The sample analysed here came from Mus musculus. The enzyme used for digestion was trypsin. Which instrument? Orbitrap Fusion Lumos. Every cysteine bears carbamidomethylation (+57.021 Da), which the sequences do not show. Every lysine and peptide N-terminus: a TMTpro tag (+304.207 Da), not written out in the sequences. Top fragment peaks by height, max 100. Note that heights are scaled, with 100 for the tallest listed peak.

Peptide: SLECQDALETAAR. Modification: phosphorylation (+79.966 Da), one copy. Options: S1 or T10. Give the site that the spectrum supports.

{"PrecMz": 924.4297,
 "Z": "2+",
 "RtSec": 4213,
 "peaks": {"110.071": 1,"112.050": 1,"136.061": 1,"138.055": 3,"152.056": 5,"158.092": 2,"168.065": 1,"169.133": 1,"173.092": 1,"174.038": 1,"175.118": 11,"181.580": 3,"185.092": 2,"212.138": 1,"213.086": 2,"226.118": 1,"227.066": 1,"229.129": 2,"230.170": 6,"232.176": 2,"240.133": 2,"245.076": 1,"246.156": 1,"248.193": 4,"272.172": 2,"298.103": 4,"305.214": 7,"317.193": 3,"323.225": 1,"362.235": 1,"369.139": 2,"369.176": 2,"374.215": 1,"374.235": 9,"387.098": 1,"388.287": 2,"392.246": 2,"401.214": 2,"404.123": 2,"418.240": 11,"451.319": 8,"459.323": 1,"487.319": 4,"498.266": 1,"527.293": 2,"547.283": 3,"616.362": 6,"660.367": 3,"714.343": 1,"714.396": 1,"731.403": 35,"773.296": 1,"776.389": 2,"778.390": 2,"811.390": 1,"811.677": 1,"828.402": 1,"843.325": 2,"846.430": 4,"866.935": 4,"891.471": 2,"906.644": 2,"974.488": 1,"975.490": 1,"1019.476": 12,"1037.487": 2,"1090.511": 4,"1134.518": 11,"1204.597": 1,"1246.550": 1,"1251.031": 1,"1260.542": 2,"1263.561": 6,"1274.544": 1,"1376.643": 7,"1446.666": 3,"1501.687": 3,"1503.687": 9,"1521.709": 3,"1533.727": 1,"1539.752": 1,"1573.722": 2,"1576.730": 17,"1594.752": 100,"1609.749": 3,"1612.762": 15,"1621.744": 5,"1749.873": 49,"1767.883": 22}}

S1 carries the modification: S(ph)LECQDALETAAR. On the basis of y4 at 418.240, y7 at 731.403 and y10 at 1134.518, the site that fits is S1, not T10.

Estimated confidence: almost certain
Assignments: 175.118 (y1) | 246.156 (y2) | 317.193 (y3) | 418.240 (y4) | 547.283 (y5) | 660.367 (y6) | 731.403 (y7) | 846.430 (y8) | 974.488 (y9) | 1134.518 (y10) | 1263.561 (y11) | 1376.643 (y12) | 714.343 (b3) | 158.092 (y1-NH3) | 229.129 (y2-NH3) | 401.214 (y4-NH3) | 487.319 (b2-H3PO4) | 616.362 (b3-H3PO4) | 776.389 (b4-H3PO4) | 1019.476 (b6-H3PO4) | 1090.511 (b7-H3PO4) | 404.123 (int. CQD) | 305.214 (tag ion) | 975.490 (y9 isotope)